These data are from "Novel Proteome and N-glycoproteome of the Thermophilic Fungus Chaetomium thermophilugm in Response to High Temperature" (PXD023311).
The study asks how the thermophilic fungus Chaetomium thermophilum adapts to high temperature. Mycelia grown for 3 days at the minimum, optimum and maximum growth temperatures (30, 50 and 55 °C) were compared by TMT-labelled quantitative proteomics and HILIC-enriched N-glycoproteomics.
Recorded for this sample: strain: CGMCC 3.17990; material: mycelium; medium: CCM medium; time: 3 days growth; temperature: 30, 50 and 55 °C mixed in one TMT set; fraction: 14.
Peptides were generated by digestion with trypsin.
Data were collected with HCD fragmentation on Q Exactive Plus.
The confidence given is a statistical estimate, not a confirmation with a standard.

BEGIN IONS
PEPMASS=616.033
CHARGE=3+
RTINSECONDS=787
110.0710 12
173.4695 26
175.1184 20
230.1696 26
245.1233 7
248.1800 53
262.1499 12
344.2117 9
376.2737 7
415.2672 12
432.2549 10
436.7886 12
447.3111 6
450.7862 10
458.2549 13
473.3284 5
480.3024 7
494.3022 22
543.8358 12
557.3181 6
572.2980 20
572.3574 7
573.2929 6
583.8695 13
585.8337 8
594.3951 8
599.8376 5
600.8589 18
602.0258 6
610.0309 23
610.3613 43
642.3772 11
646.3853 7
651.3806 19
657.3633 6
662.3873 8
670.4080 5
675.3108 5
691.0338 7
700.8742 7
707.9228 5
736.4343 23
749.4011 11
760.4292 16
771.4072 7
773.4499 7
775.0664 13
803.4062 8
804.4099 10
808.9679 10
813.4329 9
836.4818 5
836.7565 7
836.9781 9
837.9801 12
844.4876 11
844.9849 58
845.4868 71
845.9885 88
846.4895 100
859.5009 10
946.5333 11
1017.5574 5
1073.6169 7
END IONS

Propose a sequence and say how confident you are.
#1 [+229.1629]-AK[+229.1629]GNASVNTIGISR (0.99)

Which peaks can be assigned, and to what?
m/z 175.1184: y1
m/z 262.1499: y2
m/z 432.2549: y4
m/z 646.3853: y6
m/z 760.4292: y7
m/z 859.5009: y8
m/z 946.5333: y9
m/z 1017.5574: y10
m/z 773.4499: y13^2+
m/z 415.2672: b4^2+
m/z 450.7862: b5^2+
m/z 494.3022: b6^2+
m/z 543.8358: b7^2+
m/z 600.8589: b8^2+
m/z 651.3806: b9^2+
m/z 707.9228: b10^2+
m/z 736.4343: b11^2+
m/z 245.1233: y2-NH3
m/z 642.3772: b9-H2O^2+
m/z 610.0309: p-H2O^3+
m/z 610.3613: p-NH3^3+
m/z 230.1696: cleaved tag

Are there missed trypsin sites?
Missed after K2; count 1.

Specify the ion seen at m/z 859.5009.
m/z 859.5009 is identified as y8, representing the last 8 residues (VNTIGISR), charge 1+.

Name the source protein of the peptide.
Nucleoporin NUP170 (NUP170, G0S7B6, Chaetomium thermophilum), residues 1085 to 1098.

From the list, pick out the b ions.
b4, b5, b6, b7, b8, b9, b10 and b11.